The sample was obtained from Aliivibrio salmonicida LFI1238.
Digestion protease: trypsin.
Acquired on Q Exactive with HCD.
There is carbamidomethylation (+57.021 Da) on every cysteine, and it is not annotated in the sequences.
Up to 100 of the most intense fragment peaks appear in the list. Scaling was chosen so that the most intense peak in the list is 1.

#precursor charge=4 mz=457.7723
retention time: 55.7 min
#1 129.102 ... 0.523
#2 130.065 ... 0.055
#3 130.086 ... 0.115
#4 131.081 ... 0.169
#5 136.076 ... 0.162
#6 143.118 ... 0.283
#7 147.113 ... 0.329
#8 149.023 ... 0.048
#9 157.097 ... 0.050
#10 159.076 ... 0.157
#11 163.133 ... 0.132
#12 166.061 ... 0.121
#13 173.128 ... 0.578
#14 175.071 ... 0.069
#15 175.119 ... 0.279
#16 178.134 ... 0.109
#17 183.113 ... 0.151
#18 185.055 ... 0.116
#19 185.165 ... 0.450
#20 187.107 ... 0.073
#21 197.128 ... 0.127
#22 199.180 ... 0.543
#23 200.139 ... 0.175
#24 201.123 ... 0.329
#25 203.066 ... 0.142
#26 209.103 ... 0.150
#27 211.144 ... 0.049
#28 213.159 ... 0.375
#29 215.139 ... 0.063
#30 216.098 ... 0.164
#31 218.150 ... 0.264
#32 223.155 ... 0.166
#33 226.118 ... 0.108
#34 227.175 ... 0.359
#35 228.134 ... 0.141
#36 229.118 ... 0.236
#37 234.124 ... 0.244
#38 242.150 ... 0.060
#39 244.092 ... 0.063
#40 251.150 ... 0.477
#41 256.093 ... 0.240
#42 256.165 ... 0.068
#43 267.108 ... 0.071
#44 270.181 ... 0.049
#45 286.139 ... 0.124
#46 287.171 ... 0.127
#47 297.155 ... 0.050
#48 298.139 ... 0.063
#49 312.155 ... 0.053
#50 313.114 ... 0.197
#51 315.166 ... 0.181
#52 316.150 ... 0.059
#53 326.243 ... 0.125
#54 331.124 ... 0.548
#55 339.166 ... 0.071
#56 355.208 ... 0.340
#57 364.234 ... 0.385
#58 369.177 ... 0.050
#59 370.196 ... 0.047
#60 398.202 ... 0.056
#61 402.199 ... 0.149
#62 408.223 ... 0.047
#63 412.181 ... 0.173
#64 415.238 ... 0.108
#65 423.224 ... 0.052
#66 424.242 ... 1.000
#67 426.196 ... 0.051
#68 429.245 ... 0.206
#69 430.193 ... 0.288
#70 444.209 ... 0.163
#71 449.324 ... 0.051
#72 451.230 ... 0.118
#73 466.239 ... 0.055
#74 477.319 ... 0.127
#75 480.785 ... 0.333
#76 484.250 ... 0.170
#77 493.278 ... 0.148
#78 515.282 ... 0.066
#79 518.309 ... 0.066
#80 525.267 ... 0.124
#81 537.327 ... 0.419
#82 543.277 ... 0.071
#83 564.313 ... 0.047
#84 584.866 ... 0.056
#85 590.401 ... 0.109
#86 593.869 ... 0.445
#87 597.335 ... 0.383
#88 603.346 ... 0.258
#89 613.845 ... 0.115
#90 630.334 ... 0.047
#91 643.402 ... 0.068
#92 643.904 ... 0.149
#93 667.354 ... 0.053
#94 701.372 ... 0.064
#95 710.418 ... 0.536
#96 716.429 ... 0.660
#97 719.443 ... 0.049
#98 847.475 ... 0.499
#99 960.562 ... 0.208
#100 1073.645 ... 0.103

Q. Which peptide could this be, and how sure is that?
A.
- IDSAGVVLLLHLIEHAK | 0.99

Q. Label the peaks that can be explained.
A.
m/z 129.102: y1-H2O
m/z 130.086: y1-NH3
m/z 147.113: y1
m/z 200.139: y2-H2O
m/z 201.123: a2
m/z 216.098: internal SAG
m/z 218.150: y2
m/z 228.134: internal AGV
m/z 229.118: b2
m/z 256.165: internal GVV
m/z 298.139: b3-H2O
m/z 315.166: internal SAGV
m/z 316.150: b3
m/z 326.243: internal VLL
m/z 331.124: internal DSAG
m/z 355.208: y3
m/z 364.234: internal LLH
m/z 369.177: b4-H2O
m/z 415.238: y7-H2O++
m/z 424.242: y7++
m/z 426.196: b5-H2O
m/z 444.209: b5
m/z 451.230: internal IEHA
m/z 466.239: y4-H2O
m/z 477.319: internal LLLH
m/z 480.785: y8++
m/z 484.250: y4
m/z 493.278: internal HLIE
m/z 515.282: a6
m/z 525.267: b6-H2O
m/z 537.327: y9++
m/z 543.277: b6
m/z 584.866: y10-H2O++
m/z 593.869: y10++
m/z 597.335: y5
m/z 643.402: y11++
m/z 710.418: y6
m/z 847.475: y7
m/z 960.562: y8
m/z 1073.645: y9

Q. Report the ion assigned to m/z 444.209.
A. Identity of m/z 444.209: b5 - the first 5 residues (IDSAG), charge 1+.

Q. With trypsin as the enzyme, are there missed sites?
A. No missed sites.

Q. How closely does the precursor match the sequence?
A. The error is -0.9 ppm relative to the theoretical m/z of 457.7727.